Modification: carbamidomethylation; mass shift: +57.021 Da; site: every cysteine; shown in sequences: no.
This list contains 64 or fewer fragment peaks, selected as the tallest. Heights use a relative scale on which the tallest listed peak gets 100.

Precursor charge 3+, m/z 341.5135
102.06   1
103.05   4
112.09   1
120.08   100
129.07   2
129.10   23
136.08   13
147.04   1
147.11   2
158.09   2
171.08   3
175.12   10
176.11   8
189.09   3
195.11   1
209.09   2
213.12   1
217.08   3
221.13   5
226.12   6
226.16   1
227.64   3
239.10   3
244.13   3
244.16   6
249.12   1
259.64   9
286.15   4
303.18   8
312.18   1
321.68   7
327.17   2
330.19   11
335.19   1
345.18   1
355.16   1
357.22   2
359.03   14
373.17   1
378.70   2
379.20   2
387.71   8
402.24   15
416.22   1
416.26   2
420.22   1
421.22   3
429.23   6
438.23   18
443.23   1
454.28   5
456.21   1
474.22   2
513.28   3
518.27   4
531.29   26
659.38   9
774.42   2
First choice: FTDKEVQR (very strong, 99%)
Mods: none
Elemental formula: C44H71N13O15
Monoisotopic mass: 1021.5193 Da
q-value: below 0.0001
Protein: Uncharacterized protein (AXG93_4324s1140, A0A176VZV9)
Taxon: Marchantia polymorpha
Neutral mass: 1021.519 Da
Order not shown by the fragments: none
Assignments: 102.06 (Imm-E); 112.09 (Imm-R-NH3); 120.08 (Imm-F); 158.09 (y1-NH3); 175.12 (y1); 189.09 (int(TD-CO)); 217.08 (int(TD)); 221.13 (a2); 244.13 (int(DK)); 249.12 (b2); 286.15 (y2-NH3); 303.18 (y2); 321.68 (y5-NH3 2+); 327.17 (int(TDK-H2O)); 330.19 (y5 2+); 345.18 (int(TDK)); 355.16 (int(DKE-H2O)); 373.17 (int(DKE)); 378.70 (y6-H2O 2+); 379.20 (y6-NH3 2+); 387.71 (y6 2+); 402.24 (y3); 429.23 (y7-H2O 2+); 438.23 (y7 2+); 474.22 (int(TDKE)); 513.28 (y4-H2O); 531.29 (y4); 659.38 (y5)

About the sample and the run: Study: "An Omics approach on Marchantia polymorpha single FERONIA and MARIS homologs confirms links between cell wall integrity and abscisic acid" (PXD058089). The origin of the sample is Marchantia polymorpha. Recorded for this sample: run type: fraction series; material: thallus with rhizoids; pooled conditions: Tak-1, Tak-2, Mpfer-1, Mpmri-1; extract: strong cation exchange fractionation; fraction: SCX fraction 8. Proteins were digested with trypsin. The spectra come from Q Exactive Plus, and fragmentation was by HCD.